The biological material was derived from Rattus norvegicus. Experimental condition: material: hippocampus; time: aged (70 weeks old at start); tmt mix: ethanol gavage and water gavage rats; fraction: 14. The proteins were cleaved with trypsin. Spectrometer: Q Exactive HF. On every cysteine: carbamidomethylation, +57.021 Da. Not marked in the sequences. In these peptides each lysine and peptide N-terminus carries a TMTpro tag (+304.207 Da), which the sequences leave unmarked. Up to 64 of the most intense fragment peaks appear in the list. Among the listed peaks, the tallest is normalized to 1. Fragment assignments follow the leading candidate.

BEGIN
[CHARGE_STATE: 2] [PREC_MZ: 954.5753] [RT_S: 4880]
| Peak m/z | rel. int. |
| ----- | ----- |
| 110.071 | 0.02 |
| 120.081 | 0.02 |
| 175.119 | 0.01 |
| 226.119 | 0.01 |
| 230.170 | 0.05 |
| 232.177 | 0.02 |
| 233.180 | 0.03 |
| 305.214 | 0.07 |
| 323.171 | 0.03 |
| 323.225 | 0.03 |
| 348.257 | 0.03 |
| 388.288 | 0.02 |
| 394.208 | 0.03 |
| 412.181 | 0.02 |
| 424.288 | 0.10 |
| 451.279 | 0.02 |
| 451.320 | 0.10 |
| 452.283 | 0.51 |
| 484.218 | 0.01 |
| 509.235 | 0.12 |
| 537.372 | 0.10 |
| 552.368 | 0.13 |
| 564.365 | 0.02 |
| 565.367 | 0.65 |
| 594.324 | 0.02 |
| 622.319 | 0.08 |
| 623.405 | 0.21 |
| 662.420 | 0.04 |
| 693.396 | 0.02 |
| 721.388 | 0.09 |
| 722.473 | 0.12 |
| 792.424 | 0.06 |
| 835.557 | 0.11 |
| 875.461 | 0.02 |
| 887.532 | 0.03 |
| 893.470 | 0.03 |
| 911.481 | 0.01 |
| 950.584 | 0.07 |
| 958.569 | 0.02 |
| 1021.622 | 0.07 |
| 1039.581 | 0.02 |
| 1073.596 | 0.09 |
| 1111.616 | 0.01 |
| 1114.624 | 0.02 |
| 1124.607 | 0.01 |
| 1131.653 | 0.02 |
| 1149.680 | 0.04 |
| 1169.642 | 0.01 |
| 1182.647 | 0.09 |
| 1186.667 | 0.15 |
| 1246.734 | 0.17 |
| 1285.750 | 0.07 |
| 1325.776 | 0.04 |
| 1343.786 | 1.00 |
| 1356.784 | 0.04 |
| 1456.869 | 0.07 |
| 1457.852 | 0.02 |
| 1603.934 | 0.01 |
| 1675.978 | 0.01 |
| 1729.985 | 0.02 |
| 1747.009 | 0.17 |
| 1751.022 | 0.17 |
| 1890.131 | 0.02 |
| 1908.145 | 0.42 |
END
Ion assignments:
y1 451.320
y2 552.368
y3 623.405
y4 722.473
y5 835.557
y6 950.584
y7 1021.622
y8 1149.680
y9 1246.734
y10 1343.786
y11 1456.869
b1 452.283
b2 565.367
b3 662.420
b5 887.532
b6 958.569
b7 1073.596
b9 1285.750
b10 1356.784
y10-H2O 1325.776
b8-NH3 1169.642
a1 424.288
a2 537.372
p 1908.145
internal PQ 226.119
internal PPQ 323.171
internal PPQA 394.208
internal PQAD 412.181
internal PPQAD 509.235
internal PPQADI 622.319
Imm-F 120.081
tag ion 305.214
Top candidate: FLPPQADIVATK, 99%
Mods: only the fixed ones
Formula: C77[13C]14H148N16[15N]4O23
Theoretical neutral mass: 1907.1377 Da
Precursor mass error: -0.9 ppm
Intensity explained: 79%
Bond coverage: 11 of 11
Protein: Amino acid transporter heavy chain SLC3A2 (Slc3a2, Q794F9)
Measured neutral mass: 1907.136 Da
Cleavage: one end was not made by the enzyme